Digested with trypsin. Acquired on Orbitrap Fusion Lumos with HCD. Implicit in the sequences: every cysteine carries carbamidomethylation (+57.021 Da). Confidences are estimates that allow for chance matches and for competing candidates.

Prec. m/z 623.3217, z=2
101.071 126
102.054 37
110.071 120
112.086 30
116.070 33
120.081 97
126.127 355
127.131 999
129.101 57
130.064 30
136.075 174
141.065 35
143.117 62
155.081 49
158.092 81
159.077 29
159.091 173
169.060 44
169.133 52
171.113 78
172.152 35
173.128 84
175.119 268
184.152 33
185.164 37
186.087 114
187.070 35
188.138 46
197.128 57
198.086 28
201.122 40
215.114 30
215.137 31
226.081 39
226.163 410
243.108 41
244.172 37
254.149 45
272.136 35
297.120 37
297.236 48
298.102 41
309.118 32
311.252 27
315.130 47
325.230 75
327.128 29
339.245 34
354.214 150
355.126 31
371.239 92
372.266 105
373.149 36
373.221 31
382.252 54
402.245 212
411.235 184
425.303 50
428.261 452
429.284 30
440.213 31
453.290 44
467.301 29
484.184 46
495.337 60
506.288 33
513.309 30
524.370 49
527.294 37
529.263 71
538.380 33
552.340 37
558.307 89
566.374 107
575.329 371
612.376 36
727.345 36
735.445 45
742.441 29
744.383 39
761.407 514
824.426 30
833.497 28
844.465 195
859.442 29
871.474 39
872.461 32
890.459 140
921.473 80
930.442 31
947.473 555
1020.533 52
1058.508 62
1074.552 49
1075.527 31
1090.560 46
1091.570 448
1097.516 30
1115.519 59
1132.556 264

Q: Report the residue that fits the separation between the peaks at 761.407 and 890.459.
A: The difference is 129.052, which corresponds to glutamate (E), residue mass 129.043.

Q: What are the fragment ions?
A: y1 +R at 175.119 | y3 +PV at 371.239 | y4 +G at 428.261 | y5 +F at 575.329 | y6 +W at 761.407 | y7 +E at 890.459 | y8 +G at 947.473 | y9 +Q at 1075.527 | y10 +G at 1132.556 | b2 +LG at 171.113 | y1-NH3 at 158.092 | y3-NH3 at 354.214 | y4-NH3 at 411.235 | y5-NH3 at 558.307 | y6-NH3 at 744.383 | y8-NH3 at 930.442 | y9-NH3 at 1058.508 | y9-H2O 2+ at 529.263 | y10-NH3 at 1115.519 | a2 at 143.117 | int. GQG at 243.108 | int. GPV at 254.149 | int. QGE-H2O at 297.120 | int. QGE at 315.130 | int. GEW at 373.149 | Imm-Q at 101.071 | Imm-E at 102.054 | Imm-R-NH3 at 112.086 | Imm-F at 120.081 | Imm-W at 159.091

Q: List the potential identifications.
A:
1) LGQGEWFGPVR	99%

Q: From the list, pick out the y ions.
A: y1, y3, y4, y5, y6, y7, y8, y9 and y10.